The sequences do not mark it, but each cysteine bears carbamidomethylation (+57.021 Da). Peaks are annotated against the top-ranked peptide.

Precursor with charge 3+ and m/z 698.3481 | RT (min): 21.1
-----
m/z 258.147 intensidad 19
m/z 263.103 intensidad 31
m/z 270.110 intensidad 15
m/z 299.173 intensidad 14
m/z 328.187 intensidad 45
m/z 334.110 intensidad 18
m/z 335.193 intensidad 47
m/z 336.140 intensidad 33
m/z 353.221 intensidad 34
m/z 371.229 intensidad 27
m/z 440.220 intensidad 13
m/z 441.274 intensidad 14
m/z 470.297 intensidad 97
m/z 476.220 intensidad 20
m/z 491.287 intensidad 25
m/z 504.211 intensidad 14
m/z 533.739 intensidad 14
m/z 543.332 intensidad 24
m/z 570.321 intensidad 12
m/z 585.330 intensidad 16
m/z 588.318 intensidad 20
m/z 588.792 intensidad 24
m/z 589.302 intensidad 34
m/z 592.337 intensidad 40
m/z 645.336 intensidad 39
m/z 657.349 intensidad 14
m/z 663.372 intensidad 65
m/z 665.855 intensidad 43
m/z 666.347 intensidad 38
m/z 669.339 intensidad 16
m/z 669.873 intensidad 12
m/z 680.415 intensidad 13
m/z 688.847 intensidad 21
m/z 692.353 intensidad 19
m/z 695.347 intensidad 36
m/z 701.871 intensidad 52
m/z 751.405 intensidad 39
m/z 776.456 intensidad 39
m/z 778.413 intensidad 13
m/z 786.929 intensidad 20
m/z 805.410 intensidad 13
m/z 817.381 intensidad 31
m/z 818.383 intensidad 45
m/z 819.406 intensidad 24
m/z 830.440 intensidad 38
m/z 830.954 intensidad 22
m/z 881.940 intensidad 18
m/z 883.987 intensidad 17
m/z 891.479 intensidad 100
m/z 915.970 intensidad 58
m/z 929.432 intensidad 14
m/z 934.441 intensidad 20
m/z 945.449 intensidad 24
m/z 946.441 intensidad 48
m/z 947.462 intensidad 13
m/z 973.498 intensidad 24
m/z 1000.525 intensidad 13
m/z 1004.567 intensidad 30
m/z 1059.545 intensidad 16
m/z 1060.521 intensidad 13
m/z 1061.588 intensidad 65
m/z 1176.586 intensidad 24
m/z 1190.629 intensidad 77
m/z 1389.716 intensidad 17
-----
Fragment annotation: y17++ at 915.970, y12++ at 701.871, y11++ at 645.336, y13++ at 751.405, y15++ at 830.440, b2+ at 263.103, internal SAVL at 371.229, y10+ at 1176.586, y10++ at 588.792, y5+ at 543.332, y18++ at 973.498, y7+ at 819.406, y14++ at 786.929, y8+ at 934.441, internal SAV at 258.147, p-H2O+++ at 692.353, y14-NH3++ at 778.413, y12-CH4SO++ at 669.873
Putative IDs:
- FDGNSAVLINKDM(ox)EPIGTR: confident, 99%
PTMs: oxidation on M13; Formula: C89H145N25O31S; Theoretical neutral mass: 2092.0259 Da; Mass error: -1.6 ppm; Explained intensity: 27%; Protein's organism: Myxococcus xanthus; Order not fixed by the main ion series: G3-N4, N10-K11, M13-E14, P15-R19

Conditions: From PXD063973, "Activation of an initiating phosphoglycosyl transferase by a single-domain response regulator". Species: Myxococcus xanthus DK 1622. Sample conditions: strain: DK1622 background; material: cells. Peptides were produced with trypsin as the protease. Note that the data were acquired on Orbitrap Exploris 480 with HCD fragmentation.